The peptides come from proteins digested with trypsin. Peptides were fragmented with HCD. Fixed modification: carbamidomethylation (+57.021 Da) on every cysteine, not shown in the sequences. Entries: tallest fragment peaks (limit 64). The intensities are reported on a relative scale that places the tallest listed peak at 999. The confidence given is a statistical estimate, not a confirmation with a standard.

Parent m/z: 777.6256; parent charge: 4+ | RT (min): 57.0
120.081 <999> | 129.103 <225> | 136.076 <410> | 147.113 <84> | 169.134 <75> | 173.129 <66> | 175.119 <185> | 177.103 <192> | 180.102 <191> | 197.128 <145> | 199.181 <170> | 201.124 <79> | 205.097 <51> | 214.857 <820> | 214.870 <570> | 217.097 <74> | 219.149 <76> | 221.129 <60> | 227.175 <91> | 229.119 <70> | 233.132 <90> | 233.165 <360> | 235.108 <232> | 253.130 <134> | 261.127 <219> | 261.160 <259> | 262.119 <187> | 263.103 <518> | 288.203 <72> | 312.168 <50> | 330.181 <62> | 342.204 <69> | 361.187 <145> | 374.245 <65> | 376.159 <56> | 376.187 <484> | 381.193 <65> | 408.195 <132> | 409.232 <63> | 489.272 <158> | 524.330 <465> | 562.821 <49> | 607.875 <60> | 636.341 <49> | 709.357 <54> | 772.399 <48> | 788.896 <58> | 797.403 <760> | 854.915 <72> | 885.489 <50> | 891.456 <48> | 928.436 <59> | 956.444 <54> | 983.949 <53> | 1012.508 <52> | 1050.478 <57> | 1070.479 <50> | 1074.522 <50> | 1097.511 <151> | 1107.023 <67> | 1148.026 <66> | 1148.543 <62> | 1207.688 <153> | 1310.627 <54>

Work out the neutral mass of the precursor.
By the relation M = (m/z − 1.00728) × 4, M is 3106.473 Da.

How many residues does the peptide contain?
Its length is 25 residues.

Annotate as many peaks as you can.
immonium F (120.081); y13 2+ (797.403); b2 (263.103); b3 (376.187); y4 (524.330); int. LF-CO (233.165); int. LF (261.160); a2 (235.108); int. IM[Oxidation] (261.127); y1 (175.119); int. LL-CO (199.181); b4 (489.272); y18-H2O 2+ (1097.511); int. FIM[Oxidation] (408.195); int. LL (227.175); int. IM[Oxidation]-CO (233.132); int. IS (201.124); y14 2+ (854.915); y2 (288.203); int. DL (229.119); int. DLL (342.204); int. IS-CO (173.129); int. LLF (374.245); y15 2+ (928.436); y13-NH3 2+ (788.896); y6-NH3 (709.357); y16-NH3 2+ (983.949); b5 (636.341)

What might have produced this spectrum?
FDLLFIM[Oxidation]LDQM[Oxidation]DPEQDREISDHVLR 99%

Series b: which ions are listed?
b2, b3, b4 and b5.

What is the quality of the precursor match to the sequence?
Calc. m/z 777.6258, error -0.2 ppm.

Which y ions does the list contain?
y1, y2, y4, y13, y14 and y15.

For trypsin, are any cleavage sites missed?
1 altogether: after R17.